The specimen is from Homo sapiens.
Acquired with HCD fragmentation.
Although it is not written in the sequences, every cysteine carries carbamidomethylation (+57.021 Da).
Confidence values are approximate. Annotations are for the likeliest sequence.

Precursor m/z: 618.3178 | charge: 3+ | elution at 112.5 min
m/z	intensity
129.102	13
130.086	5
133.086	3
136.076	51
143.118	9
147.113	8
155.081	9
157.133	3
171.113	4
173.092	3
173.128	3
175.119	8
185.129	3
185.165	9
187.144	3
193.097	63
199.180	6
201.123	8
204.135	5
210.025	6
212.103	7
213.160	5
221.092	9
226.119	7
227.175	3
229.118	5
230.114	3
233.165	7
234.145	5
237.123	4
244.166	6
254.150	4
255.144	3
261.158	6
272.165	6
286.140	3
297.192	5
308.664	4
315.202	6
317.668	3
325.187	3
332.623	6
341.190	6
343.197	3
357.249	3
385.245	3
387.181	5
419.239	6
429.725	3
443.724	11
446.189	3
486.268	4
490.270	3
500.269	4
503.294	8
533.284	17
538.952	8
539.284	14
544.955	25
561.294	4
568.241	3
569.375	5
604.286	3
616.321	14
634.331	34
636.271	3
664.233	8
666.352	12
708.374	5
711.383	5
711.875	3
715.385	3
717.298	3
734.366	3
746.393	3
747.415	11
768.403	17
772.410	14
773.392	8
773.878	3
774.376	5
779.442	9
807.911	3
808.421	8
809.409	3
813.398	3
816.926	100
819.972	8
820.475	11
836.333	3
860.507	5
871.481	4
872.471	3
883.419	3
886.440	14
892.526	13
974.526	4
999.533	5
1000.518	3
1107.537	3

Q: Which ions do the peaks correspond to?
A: y1 +R at 175.119, y3 +FP at 419.239, y4 +N at 533.284, y5 +T at 634.331, y5++ at 317.668, y6 +L at 747.415, y7 +L at 860.507, y11++ at 711.383, y12++ +N at 768.403, y13++ +P at 816.926, y13+++ at 544.955, b2 +GY at 221.092, y2-NH3 at 255.144, y5-H2O at 616.321, y5-H2O++ at 308.664, y8-H2O++ at 486.268, y13-H2O++ at 807.911, y13-NH3++ at 808.421, a2 at 193.097, internal LL-CO at 199.180, internal PN at 212.103, internal LL at 227.175, imm. Y at 136.076

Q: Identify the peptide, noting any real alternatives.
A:
1) GYPNERFELLTNFPR	99%